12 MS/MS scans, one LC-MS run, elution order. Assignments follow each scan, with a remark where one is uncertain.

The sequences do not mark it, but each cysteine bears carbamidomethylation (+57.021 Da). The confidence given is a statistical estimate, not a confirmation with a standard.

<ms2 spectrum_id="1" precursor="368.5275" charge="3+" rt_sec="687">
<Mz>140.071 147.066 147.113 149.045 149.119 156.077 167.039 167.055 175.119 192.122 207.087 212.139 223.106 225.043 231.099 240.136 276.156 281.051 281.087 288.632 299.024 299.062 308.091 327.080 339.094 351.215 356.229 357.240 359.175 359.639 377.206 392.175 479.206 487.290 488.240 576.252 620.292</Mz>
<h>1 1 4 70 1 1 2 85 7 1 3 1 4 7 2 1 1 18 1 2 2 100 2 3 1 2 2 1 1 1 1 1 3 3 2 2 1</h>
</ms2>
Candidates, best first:
1) KQVQDQTEK, probability 0.90
Theoretical neutral mass: 1102.5619 Da
Error: -1.1 ppm
Matched intensity: 4%
Backbone bonds with an ion: 6 of 8
Fragment matches:
147.113  y1
276.156  y2
377.206  y3
620.292  y5
488.240  y8++
356.229  b3
240.136  b2-NH3

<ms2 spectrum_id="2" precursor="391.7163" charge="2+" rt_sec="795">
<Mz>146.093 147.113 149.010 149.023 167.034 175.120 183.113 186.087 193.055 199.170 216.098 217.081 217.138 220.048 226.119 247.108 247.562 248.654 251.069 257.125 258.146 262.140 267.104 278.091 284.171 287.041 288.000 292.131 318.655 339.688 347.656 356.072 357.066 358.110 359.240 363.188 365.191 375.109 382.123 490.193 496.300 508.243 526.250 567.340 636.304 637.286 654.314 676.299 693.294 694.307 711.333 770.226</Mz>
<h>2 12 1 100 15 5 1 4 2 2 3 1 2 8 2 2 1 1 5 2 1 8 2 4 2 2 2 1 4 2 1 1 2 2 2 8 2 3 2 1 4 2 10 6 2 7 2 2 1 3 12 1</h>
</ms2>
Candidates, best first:
1) SQAHLAR, probability 0.85
2) something unlisted, probability 0.15
Theoretical neutral mass: 781.4195 Da
Error: -1.8 ppm
Matched intensity: 9%
Backbone bonds with an ion: 4 of 6
Fragment matches:
175.120  y1
359.240  y3
496.300  y4
248.654  y4++
567.340  y5
284.171  y5++
216.098  b2
339.688  y6-NH3++
Probable second peptide in the scan: AGQYTDK [z=2] - y1 147.113, b3 257.125, y2 262.140, y3 363.188, y4 526.250, y5 654.314, y6 711.333

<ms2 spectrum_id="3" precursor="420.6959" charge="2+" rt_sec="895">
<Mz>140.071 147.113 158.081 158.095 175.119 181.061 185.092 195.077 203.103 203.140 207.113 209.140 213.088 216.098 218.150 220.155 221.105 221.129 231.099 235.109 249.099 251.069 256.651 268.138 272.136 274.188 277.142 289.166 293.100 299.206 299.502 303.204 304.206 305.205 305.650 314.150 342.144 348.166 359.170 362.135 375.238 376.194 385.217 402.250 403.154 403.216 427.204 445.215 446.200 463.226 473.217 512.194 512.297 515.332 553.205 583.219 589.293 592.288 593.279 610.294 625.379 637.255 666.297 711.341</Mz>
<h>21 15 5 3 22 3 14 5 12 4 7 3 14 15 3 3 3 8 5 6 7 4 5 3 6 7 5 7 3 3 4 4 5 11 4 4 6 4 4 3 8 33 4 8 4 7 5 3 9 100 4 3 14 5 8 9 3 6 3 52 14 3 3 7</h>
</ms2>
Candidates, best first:
1) ETFSSNR, probability 0.99
Theoretical neutral mass: 839.3773 Da
Error: -0.1 ppm
Matched intensity: 52%
Backbone bonds with an ion: 6 of 6
Fragment matches:
175.119  y1
289.166  y2
376.194  y3
463.226  y4
610.294  y5
305.650  y5++
711.341  y6
231.099  b2
158.095  y1-NH3
272.136  y2-NH3
359.170  y3-NH3
445.215  y4-H2O
446.200  y4-NH3
592.288  y5-H2O
213.088  b2-H2O
203.103  a2
207.113  internal FS-CO
235.109  internal FS

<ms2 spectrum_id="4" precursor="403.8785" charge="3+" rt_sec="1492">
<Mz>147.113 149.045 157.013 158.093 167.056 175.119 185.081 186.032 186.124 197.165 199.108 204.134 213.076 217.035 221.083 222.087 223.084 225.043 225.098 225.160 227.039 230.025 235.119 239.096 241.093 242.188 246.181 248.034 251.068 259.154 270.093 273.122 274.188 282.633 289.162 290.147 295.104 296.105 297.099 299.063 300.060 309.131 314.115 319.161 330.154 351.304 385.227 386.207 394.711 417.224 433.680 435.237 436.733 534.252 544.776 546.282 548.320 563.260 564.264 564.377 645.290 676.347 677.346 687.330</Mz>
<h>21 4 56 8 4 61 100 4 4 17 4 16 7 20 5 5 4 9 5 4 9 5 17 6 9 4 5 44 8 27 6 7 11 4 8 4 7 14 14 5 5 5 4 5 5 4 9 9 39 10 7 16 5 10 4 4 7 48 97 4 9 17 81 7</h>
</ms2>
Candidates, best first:
1) HPTVLQNTDGK, probability 0.90
Theoretical neutral mass: 1208.6149 Da
Error: -1.1 ppm
Matched intensity: 12%
Backbone bonds with an ion: 7 of 10
Fragment matches:
147.113  y1
204.134  y2
319.161  y3
534.252  y5
235.119  b2
435.237  b4
548.320  b5
186.124  y2-H2O
645.290  y6-NH3
417.224  b4-H2O

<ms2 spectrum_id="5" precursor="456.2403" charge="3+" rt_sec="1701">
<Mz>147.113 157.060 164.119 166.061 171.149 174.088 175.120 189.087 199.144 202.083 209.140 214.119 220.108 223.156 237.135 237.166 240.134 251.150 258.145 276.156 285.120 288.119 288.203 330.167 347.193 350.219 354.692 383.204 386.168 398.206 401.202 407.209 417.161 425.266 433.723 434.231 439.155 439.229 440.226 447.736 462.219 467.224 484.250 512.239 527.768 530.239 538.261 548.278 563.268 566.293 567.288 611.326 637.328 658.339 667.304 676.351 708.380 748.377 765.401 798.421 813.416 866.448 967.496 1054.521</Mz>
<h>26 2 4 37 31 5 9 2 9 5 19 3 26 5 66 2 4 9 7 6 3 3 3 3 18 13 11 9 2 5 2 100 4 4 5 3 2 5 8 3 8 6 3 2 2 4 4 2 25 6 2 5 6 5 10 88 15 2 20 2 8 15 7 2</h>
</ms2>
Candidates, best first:
1) VVNSTTGPGEHLR, probability 0.99
Theoretical neutral mass: 1365.7001 Da
Error: -0.7 ppm
Matched intensity: 22%
Backbone bonds with an ion: 11 of 12
Fragment matches:
175.120  y1
288.203  y2
425.266  y3
611.326  y5
708.380  y6
354.692  y6++
765.401  y7
383.204  y7++
866.448  y8
433.723  y8++
967.496  y9
484.250  y9++
1054.521  y10
527.768  y10++
199.144  b2
813.416  b9
748.377  y7-NH3
171.149  a2
Probable second peptide in the scan: VHLTDAEK [z=2] - y1 147.113, b2 237.135, y2 276.156, y3 347.193, b3 350.219, y4 462.219, y5 563.268, b5 566.293, b6 637.328, y6 676.351

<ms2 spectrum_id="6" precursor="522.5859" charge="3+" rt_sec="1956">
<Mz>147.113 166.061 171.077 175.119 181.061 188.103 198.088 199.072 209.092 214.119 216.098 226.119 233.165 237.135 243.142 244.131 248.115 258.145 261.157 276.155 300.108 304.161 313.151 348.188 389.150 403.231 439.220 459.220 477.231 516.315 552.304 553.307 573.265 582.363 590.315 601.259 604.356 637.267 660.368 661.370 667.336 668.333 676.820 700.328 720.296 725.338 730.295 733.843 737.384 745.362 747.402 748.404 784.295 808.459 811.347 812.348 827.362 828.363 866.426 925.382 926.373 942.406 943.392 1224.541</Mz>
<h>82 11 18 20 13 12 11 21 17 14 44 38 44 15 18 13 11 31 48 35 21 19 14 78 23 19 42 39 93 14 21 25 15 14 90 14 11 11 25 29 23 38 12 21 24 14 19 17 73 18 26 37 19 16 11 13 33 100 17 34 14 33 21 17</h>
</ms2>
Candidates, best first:
1) VNKDNEEFLESNK, probability 0.99
Theoretical neutral mass: 1564.7369 Da
Error: -0.7 ppm
Matched intensity: 35%
Backbone bonds with an ion: 10 of 12
Fragment matches:
147.113  y1
261.157  y2
348.188  y3
477.231  y4
590.315  y5
737.384  y6
866.426  y7
1224.541  y10
676.820  y11++
733.843  y12++
214.119  b2
700.328  b6
244.131  y2-NH3
459.220  y4-H2O
812.348  b7-NH3

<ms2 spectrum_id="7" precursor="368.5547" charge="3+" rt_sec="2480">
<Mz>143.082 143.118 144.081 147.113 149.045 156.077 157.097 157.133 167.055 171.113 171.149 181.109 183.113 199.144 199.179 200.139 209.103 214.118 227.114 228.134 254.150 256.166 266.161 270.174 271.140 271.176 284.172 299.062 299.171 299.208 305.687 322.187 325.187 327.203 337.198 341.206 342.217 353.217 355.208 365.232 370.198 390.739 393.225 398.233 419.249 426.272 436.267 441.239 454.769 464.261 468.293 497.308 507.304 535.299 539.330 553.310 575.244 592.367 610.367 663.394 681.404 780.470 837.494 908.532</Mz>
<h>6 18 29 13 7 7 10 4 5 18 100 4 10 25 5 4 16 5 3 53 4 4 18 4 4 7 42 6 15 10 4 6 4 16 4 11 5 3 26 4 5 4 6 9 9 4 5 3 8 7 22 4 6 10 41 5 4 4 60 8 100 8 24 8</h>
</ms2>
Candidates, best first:
1) ILLM[Oxidation]DLNKK, probability 0.60
2) something unlisted, probability 0.40
Fragment matches:
147.113  y1
199.179  a2

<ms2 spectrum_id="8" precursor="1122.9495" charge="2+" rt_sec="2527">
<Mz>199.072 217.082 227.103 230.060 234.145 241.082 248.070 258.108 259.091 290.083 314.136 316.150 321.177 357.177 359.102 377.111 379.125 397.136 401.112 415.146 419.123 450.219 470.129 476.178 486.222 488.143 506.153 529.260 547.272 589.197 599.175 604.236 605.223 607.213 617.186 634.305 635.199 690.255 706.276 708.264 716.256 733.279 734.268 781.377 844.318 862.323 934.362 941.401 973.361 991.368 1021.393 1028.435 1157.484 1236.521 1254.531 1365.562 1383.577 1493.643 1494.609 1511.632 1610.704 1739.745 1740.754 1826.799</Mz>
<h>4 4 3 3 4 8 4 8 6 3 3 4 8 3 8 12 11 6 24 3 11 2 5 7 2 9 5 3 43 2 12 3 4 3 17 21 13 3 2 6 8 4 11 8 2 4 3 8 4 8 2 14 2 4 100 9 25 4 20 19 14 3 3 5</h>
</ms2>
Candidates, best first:
1) EECSEVQEPESCFSPESSK, probability 0.99
Theoretical neutral mass: 2243.8835 Da
Error: +0.4 ppm
Matched intensity: 88%
Backbone bonds with an ion: 16 of 18
Fragment matches:
234.145  y2
321.177  y3
450.219  y4
547.272  y5
634.305  y6
781.377  y7
941.401  y8
1028.435  y9
1157.484  y10
1254.531  y11
1383.577  y12
1511.632  y13
1610.704  y14
1739.745  y15
259.091  b2
419.123  b3
506.153  b4
635.199  b5
734.268  b6
862.323  b7
991.368  b8
529.260  y5-H2O
1236.521  y11-H2O
1365.562  y12-H2O
1494.609  y13-NH3
241.082  b2-H2O
401.112  b3-H2O
488.143  b4-H2O
617.186  b5-H2O
716.256  b6-H2O
844.318  b7-H2O
973.361  b8-H2O
706.276  a6
199.072  internal SE-H2O
217.082  internal SE
227.103  internal EP
230.060  internal CS-H2O
248.070  internal CS
258.108  internal QE
290.083  internal EC
314.136  internal PES
316.150  internal SEV
357.177  internal EVQ
359.102  internal ECS-H2O
377.111  internal ECS
476.178  internal CSEV
486.222  internal EVQE
708.264  internal PESCFS
1740.754  y15 iso1

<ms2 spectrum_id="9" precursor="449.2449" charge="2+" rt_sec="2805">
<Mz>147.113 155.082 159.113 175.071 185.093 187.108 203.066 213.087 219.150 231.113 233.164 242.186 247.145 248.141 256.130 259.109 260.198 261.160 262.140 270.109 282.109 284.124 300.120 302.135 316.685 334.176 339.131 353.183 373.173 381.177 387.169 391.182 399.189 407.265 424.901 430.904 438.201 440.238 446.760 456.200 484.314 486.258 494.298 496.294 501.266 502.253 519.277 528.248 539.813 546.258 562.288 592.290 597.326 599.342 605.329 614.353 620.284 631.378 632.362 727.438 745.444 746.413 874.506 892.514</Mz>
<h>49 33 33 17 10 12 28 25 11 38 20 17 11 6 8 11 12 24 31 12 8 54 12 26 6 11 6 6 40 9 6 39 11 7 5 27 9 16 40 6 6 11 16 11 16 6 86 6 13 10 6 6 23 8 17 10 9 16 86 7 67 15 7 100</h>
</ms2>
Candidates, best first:
1) QFQSFLK, probability 0.90
Theoretical neutral mass: 896.4756 Da
Error: -0.4 ppm
Matched intensity: 13%
Backbone bonds with an ion: 4 of 6
Fragment matches:
147.113  y1
260.198  y2
407.265  y3
494.298  y4
242.186  y2-H2O
605.329  y5-NH3
259.109  b2-NH3
387.169  b3-NH3
620.284  b5-H2O
248.141  a2
440.238  precursor-H2O++

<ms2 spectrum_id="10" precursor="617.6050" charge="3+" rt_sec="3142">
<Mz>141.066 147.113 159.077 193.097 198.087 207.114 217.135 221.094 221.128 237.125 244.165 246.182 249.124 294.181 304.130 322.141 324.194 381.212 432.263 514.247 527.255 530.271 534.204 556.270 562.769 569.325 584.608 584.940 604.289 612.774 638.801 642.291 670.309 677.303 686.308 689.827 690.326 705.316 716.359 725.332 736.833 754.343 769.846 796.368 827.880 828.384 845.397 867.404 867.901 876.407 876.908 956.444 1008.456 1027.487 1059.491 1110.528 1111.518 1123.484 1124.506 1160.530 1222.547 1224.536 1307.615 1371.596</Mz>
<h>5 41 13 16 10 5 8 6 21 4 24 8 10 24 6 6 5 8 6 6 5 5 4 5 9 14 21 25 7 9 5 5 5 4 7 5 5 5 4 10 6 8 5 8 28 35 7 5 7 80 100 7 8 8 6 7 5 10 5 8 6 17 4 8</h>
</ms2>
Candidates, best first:
1) ASGYTFTDYEM[Oxidation]HWVK, probability 0.99
Theoretical neutral mass: 1849.7981 Da
Error: -2.7 ppm
Matched intensity: 30%
Backbone bonds with an ion: 12 of 14
Fragment matches:
147.113  y1
246.182  y2
432.263  y3
569.325  y4
716.359  y5
845.397  y6
1008.456  y7
1123.484  y8
1224.536  y9
612.774  y9++
1371.596  y10
686.308  y10++
736.833  y11++
159.077  b2
828.384  y6-NH3
1059.491  y8-CH4SO
1307.615  y10-CH4SO
677.303  y10-H2O++
141.066  b2-H2O
198.087  b3-H2O
304.130  internal GYT-H2O
322.141  internal GYT

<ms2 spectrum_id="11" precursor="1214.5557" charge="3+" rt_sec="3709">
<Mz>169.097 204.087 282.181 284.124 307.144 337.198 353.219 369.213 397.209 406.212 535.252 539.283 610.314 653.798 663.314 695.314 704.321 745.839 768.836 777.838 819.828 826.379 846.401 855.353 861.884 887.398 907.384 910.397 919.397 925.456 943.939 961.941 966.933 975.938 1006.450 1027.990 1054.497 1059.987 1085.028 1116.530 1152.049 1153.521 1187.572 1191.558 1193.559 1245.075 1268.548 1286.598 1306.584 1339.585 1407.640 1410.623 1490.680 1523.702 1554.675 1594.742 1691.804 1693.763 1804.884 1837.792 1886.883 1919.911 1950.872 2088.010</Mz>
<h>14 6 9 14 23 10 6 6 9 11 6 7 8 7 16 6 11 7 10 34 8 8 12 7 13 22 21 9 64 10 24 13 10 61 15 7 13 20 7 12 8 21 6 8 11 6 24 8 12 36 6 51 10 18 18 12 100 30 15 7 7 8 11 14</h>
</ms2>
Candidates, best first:
1) KAHCLSEVEHDTM[Oxidation]PADLPAIAADFVEDQEVCK, probability 0.99
Theoretical neutral mass: 3640.6484 Da
Error: -0.9 ppm
Matched intensity: 84%
Backbone bonds with an ion: 23 of 31
Fragment matches:
307.144  y2
406.212  y3
535.252  y4
663.314  y5
907.384  y7
1006.450  y8
1153.521  y9
1268.548  y10
1339.585  y11
1410.623  y12
1523.702  y13
1594.742  y14
1691.804  y15
846.401  y15++
1804.884  y16
1919.911  y17
2088.010  y19
337.198  b3
610.314  b5
925.456  b8
1054.497  b9
1191.558  b10
1306.584  b11
653.798  b11++
1407.640  b12
704.321  b12++
1554.675  b13
777.838  b13++
861.884  b15++
1837.792  b16
919.397  b16++
1950.872  b17
975.938  b17++
1059.987  b19++
1116.530  b20++
1152.049  b21++
1187.572  b22++
1245.075  b23++
695.314  b12-H2O++
1490.680  b13-CH4SO
768.836  b13-H2O++
910.397  b16-H2O++
1886.883  b17-CH4SO
966.933  b17-H2O++
169.097  internal PA
282.181  internal LPA
284.124  internal PAD
353.219  internal PAIA
397.209  internal PADL
539.283  internal PAIAAD

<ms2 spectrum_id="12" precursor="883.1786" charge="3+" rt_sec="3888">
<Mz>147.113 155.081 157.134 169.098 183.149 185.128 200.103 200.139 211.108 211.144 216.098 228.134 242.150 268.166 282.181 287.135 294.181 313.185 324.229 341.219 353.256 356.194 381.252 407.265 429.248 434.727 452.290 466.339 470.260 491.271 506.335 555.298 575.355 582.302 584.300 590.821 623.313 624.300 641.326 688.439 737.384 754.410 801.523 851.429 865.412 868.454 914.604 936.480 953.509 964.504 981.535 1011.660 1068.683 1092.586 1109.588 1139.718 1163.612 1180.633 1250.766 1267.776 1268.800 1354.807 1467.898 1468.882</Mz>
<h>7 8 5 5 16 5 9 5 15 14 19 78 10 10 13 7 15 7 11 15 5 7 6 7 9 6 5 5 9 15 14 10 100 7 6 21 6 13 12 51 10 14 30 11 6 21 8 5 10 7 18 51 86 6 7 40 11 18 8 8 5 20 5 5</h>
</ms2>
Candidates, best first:
1) VQIENGLNLQALSQAGPLILPALFK, probability 0.99
Theoretical neutral mass: 2646.5109 Da
Error: +1.2 ppm
Matched intensity: 88%
Backbone bonds with an ion: 22 of 24
Fragment matches:
147.113  y1
294.181  y2
407.265  y3
575.355  y5
688.439  y6
801.523  y7
914.604  y8
1011.660  y9
506.335  y9++
1068.683  y10
1139.718  y11
1267.776  y12
1354.807  y13
1467.898  y14
228.134  b2
341.219  b3
470.260  b4
584.300  b5
641.326  b6
754.410  b7
868.454  b8
981.535  b9
1109.588  b10
1180.633  b11
211.108  b2-NH3
623.313  b6-H2O
624.300  b6-NH3
737.384  b7-NH3
851.429  b8-NH3
964.504  b9-NH3
1163.612  b11-NH3
200.139  a2
155.081  internal GP
157.134  internal AL-CO
169.098  internal PA
183.149  internal PL-CO
185.128  internal AL
200.103  internal QA
211.144  internal PL
216.098  internal SQ
242.150  internal QI
268.166  internal GPL
282.181  internal LPA
287.135  internal SQA
313.185  internal LQA
324.229  internal PLI
356.194  internal NLQ
381.252  internal GPLI
429.248  internal PALF

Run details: Species of origin: Mus musculus. Protease: trypsin. The peptide ions were fragmented by HCD; the mass spectrometer was Q Exactive HF.